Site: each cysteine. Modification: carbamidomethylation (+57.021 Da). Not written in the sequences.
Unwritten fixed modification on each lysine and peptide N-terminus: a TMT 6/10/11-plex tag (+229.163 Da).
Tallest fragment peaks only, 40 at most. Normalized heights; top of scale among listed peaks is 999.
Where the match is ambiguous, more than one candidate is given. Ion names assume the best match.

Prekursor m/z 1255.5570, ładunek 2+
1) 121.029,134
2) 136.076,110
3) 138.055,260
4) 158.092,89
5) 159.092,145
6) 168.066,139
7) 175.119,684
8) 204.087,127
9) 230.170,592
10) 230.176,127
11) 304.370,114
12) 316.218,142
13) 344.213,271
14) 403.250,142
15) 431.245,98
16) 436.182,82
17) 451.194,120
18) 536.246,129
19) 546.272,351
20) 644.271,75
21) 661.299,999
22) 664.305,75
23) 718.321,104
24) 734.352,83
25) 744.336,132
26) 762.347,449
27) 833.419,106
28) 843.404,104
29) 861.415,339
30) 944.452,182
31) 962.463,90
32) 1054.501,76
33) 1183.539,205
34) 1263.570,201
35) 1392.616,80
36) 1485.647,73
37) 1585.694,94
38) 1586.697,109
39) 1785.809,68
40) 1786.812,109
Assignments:
136.08 → Y immonium
158.09 → y1-NH3
159.09 → W immonium
175.12 → y1
230.17 → cleaved tag
316.22 → a1
344.21 → b1
403.25 → a2
431.25 → b2
436.18 → y3-NH3
536.25 → y4-CH4SO
546.27 → b3
644.27 → b4-NH3
661.30 → b4
664.31 → y5-CH4SO
734.35 → a5
744.34 → b5-H2O
762.35 → b5
833.42 → a6
843.40 → b6-H2O
861.42 → b6
944.45 → b7-H2O
962.46 → b7
1054.50 → y8-CH4SO
1183.54 → y9-CH4SO
1263.57 → b9
1392.62 → b10
1585.69 → y12-CH4SO
1586.70 → y12-CH4SO isotope
1785.81 → y14-CH4SO
1786.81 → y14-CH4SO isotope
Assignment: NSDDTVTWDEYNIQM(ox)YDR
ID confidence: very high, 99%
Theoretical neutral mass: 2509.0906 Da
Bonds covered: 10 of 17
Taxon: Homo sapiens
Measured neutral mass: 2509.099 Da
Residues whose order the peaks leave open: W8-D9, Y11-D17

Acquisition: The sample under study is from Homo sapiens. Sample conditions: run type: fraction series; material: cells; fraction: 2. enzyme=trypsin. Spectra were recorded on Q Exactive HF using HCD fragmentation.